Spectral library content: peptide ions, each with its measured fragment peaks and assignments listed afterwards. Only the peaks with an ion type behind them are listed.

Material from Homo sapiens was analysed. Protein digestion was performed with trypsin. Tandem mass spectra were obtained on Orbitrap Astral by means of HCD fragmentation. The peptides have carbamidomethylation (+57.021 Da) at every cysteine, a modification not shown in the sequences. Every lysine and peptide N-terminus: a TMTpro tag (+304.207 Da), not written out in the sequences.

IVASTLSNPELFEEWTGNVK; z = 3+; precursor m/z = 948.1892
340.187 : 679 int PEL
418.296 : 240 b1
451.318 : 999 y1
517.371 : 225 b2
550.387 : 183 y2
569.314 : 171 y7^2
588.411 : 272 b3
721.457 : 507 y4
776.483 : 327 b5
822.501 : 411 y5
889.566 : 114 b6
958.593 : 128 b7-H2O
976.609 : 453 b7
1008.578 : 234 y6
1072.630 : 476 b8-H2O
1073.620 : 250 b8-NH3
1090.636 : 532 b8
1137.634 : 238 y7
Estimated probability: 99%

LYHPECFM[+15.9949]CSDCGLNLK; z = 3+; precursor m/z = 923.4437
110.071 : 260 imm. H
305.217 : 175 whole tag
359.718 : 307 b3^2
387.131 : 367 int PEC
418.297 : 999 b1
451.321 : 614 y1
472.765 : 170 b5^2
564.405 : 384 y2
581.365 : 547 b2
678.447 : 769 y3
690.426 : 203 a3
699.824 : 415 b8^2
718.418 : 498 b3
1398.638 : 146 b8
Estimated probability: 99%

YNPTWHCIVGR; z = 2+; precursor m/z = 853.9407
110.071 : 651 imm. H
136.076 : 171 imm. Y
159.092 : 179 imm. W
175.118 : 248 y1
302.668 : 145 y5^2
305.214 : 563 whole tag
331.208 : 206 y3
440.284 : 353 a1
468.280 : 399 b1
510.248 : 293 int HCIV
552.284 : 146 b6^2
582.320 : 854 b2
604.323 : 254 y5
632.297 : 800 b7^2
724.356 : 218 y6-NH3
741.380 : 261 y6
780.418 : 196 b4
927.474 : 146 y7
948.487 : 177 b5-H2O
1125.559 : 999 y9
1222.585 : 544 y10-NH3
1239.605 : 545 y10
Estimated probability: 99%

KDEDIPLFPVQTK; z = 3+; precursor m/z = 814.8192
120.080 : 180 imm. F
169.133 : 284 int PV-CO
183.148 : 166 int IP-CO
197.127 : 73 int PV
211.144 : 310 int IP
325.185 : 129 int PVQ
331.711 : 101 y3-H2O^2
340.716 : 78 y3^2
426.776 : 159 b2^2
438.775 : 152 y5^2
451.320 : 530 y1
548.811 : 999 b4^2
552.365 : 329 y2
605.351 : 455 b5^2
653.875 : 317 b6^2
663.404 : 479 y3-NH3
673.916 : 98 y9^2
680.427 : 137 y3
710.416 : 524 b7^2
737.513 : 129 b1
774.943 : 107 b8-H2O^2
876.547 : 568 y5
1023.613 : 300 y6
1096.615 : 596 b4
1136.702 : 84 y7
1209.714 : 356 b5
1233.745 : 79 y8
1566.898 : 108 b8
Estimated probability: 99%